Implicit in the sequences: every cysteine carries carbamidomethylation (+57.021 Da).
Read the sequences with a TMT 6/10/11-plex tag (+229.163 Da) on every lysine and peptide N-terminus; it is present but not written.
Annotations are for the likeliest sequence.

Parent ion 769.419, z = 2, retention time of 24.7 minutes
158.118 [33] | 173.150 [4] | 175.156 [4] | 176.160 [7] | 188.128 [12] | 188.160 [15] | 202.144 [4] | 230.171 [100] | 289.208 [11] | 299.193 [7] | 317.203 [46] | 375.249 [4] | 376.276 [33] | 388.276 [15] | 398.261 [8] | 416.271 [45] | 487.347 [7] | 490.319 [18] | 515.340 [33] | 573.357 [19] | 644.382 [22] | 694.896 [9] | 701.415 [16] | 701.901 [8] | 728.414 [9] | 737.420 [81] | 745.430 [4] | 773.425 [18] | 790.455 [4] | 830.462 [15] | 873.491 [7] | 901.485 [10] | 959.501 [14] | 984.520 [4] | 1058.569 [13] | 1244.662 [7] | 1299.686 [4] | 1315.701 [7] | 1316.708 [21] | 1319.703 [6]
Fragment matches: y1 at 376.276, y2 at 490.319, b1 at 317.203, b2 at 416.271, b3 at 515.340, b4 at 644.382, b5 at 773.425, b6 at 901.485, y3-64 at 573.357, y4-64 at 701.415, y5-64 at 830.462, y6-64 at 959.501, y7-64 at 1058.569, b2-18 at 398.261, b7-64 at 984.520, a1 at 289.208, a2 at 388.276, a3 at 487.347, a5 at 745.430, a6 at 873.491, precursor-64^2 at 737.420, whole tag at 230.171
Sequence: SVVEEQM(ox)NK 0.99
Modifications: oxidation on M7
Share of listed intensity explained: 77%
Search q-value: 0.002
Observed mass: 1536.823 Da

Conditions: Taxon: Mus musculus. Recorded for this sample: strain: C57BL/6 background; material: tibialis anterior muscle; health: mixed: healthy and Duchenne muscular dystrophy models; time: 16 weeks of age; multiplexed genotypes: wild type, mdx, mdx52 (3 mice each); fraction: IEF fraction 52. Cleavage enzyme: trypsin. The fragmentation method was HCD, and the measurements were made on Q Exactive.